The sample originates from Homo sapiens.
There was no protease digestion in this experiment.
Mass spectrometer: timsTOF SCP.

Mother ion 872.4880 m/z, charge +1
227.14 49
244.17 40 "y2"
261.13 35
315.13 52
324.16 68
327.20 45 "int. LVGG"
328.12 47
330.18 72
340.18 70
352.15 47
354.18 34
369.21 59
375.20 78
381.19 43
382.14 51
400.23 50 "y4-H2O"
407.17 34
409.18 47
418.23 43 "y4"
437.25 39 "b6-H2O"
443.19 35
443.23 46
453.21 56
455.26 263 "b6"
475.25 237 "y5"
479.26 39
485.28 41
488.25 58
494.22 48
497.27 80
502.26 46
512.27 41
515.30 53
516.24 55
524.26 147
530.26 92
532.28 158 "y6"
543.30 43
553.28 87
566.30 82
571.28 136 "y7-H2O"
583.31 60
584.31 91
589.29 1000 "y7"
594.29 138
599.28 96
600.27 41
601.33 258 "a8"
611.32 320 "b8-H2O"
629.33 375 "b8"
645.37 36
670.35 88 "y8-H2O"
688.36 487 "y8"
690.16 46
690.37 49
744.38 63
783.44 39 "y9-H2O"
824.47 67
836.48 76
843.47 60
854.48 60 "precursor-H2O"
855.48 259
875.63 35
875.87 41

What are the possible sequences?
ALVGGGSSPK
Reliability: very strong
Other possibilities: none in contention

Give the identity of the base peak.
At m/z 589.29 the ion is y7, which denotes the last 7 residues (GGGSSPK), charge 1+.

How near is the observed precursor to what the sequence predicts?
Against the calculated m/z of 872.4836, the error is +5.0 ppm.

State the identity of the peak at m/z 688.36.
At m/z 688.36: y8, corresponding to the last 8 residues (VGGGSSPK), charge 1+.

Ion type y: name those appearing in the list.
y2, y4, y5, y6, y7 and y8.